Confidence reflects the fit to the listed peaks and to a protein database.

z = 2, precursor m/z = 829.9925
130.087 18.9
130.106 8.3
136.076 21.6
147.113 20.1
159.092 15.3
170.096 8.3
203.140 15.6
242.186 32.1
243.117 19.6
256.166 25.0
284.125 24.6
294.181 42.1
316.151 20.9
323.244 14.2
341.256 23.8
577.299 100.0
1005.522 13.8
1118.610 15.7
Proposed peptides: {"LKVSLLSDLLPADFK": "99%"}
Molecular formula: C78H131N17O22
Mass error: +3.0 ppm
Share of listed intensity explained: 74%
Bond coverage: 7 of 14
Measured neutral mass: 1657.970 Da
Order not fixed by the main ion series: L1-K2, S4-L5, S7-L10, P11-D13
Peak labels:
| m/z | ion |
|---|---|
| 577.30 | y(5) |
| 294.18 | y(2) |
| 242.19 | b(2) |
| 284.13 | internal-PAD |
| 341.26 | b(3) |
| 316.15 | internal-LSD |
| 147.11 | y(1) |
| 130.09 | y(1)-NH3 |
| 1118.61 | y(10) |
| 323.24 | b(3)-H2O |
| 1005.52 | y(9) |

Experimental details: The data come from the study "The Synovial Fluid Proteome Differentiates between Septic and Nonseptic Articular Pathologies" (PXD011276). Organism of origin: Equus caballus. Conditions of this sample: material: synovial fluid; health: osteochondrosis; extract: ProteoMiner low-abundance protein enrichment, on-bead tryptic digest. Digestion enzyme: trypsin. The peptides were measured on Q Exactive.